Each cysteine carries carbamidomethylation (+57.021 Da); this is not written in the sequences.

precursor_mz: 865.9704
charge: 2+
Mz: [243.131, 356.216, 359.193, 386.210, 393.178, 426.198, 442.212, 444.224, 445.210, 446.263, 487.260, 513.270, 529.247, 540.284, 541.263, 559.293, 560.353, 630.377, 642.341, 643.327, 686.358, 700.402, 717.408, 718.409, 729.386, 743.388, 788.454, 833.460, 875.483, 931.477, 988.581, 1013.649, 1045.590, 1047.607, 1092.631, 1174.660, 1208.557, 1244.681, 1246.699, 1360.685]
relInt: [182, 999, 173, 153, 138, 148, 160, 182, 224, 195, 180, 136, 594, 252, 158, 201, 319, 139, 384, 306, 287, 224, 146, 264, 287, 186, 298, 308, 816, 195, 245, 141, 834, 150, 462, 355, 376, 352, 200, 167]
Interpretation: ELLMAQGLSASALEGLK (confidence 0.99)
Theoretical neutral mass: 1729.9284 Da; Mass error: -1.3 ppm; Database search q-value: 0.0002; Protein's organism: Homo sapiens; Observed mass: 1729.926 Da; Order taken from the database: E1-L2, A5-Q6, A12-L13, E14-K17
Fragment annotation: 243.131 is b2 | 356.216 is b3 | 359.193 is internal LSAS | 386.210 is y8-NH3 2+ | 446.263 is y4 | 487.260 is b4 | 540.284 is b5-H2O | 630.377 is y6 | 686.358 is b6 | 717.408 is y7 | 743.388 is b7 | 788.454 is y8 | 875.483 is y9 | 988.581 is y10 | 1045.590 is y11 | 1244.681 is y13

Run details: The biological source of the sample is Homo sapiens. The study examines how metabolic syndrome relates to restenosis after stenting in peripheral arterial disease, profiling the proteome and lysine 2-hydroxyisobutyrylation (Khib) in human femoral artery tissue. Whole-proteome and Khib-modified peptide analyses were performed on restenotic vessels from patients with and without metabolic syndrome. The digestion used trypsin. The instrument was timsTOF Pro. Fragment peaks have been charge-reduced to 1+ wherever their charge could be determined.